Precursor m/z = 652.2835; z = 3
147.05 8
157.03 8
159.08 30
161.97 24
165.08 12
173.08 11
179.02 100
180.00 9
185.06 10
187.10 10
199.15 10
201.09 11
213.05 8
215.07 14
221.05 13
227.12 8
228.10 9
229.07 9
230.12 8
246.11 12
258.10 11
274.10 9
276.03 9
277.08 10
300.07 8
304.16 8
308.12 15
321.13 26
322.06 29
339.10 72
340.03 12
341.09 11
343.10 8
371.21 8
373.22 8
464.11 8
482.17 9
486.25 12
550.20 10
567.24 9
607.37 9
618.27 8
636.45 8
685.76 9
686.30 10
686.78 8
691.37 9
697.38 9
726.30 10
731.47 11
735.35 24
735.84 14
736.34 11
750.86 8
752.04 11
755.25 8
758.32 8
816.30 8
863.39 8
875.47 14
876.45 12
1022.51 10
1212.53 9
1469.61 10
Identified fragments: 159.08 imm. W, 179.02 y1, 221.05 b2, 304.16 b3-H2O, 321.13 y2-H2O, 322.06 b3, 339.10 y2, 464.11 b4-H2O, 482.17 b4, 486.25 y3, 550.20 b9++, 567.24 a5, 735.35 b12++, 758.32 b6, 1212.53 b10, 1469.61 b12
Possible identities:
#1 YGTC[Carbamidomethyl]IYQGRLWAFC[Carbamidomethyl]C[Carbamidomethyl], probability 99%
Calculated mass: 1953.8324 Da | Mass error: -1.9 ppm | Intensity explained: 44% | Backbone bonds with an ion: 9 of 14 | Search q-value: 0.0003 | Order not shown by the fragments: Y1-G2, I5-Y6, Q7-R9, W11-A12

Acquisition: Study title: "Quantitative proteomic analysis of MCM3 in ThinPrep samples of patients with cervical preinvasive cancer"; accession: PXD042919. Biological source: Homo sapiens. Protease: trypsin. Fragments were measured at unit resolution, so match them within 0.5 m/z.